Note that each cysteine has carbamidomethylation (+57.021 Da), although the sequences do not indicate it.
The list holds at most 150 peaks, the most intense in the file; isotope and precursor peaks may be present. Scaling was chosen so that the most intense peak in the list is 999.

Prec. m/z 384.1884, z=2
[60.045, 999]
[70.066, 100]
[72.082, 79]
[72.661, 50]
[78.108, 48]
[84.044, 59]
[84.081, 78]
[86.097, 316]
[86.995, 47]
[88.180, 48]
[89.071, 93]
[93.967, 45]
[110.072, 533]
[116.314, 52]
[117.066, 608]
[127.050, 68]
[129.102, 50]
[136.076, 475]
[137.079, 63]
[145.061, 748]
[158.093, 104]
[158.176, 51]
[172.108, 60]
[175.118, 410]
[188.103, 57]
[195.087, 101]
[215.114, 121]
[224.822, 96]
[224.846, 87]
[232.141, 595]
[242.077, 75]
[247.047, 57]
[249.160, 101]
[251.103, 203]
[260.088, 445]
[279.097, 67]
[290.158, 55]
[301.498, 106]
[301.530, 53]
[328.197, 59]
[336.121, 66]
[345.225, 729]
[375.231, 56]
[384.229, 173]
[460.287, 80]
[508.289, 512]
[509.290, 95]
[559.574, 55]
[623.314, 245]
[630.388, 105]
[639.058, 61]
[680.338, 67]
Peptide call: SGDYLGR [99%]
Calculated monoisotopic mass: 766.3610 Da | Precursor mass error: +1.7 ppm | Matched intensity: 73% | Bonds covered: 6 of 6 | Taxon: Streptomyces peucetius | Neutral mass: 766.362 Da | Order not fixed by the main ion series: none
Marked peaks:
60.045	a1
145.061	b2
345.225	y3
117.066	a2
232.141	y2
508.289	y4
136.076	imm Y
260.088	b3
175.118	y1
86.097	imm L/I
623.314	y5
251.103	internal DY-CO
215.114	y2-NH3
158.093	y1-NH3
509.290	y4 isotope
242.077	b3-H2O
127.050	b2-H2O
279.097	internal DY
680.338	y6
336.121	internal GDY
137.079	imm Y isotope
328.197	y3-NH3

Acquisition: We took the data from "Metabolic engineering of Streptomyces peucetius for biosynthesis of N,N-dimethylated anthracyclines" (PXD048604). The biological material was derived from Streptomyces peucetius subsp. caesius. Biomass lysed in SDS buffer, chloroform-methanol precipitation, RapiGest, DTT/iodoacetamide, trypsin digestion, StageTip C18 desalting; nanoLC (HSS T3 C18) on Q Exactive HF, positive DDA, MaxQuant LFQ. Enzyme: trypsin. Fragmentation by HCD; spectra measured on Q Exactive HF.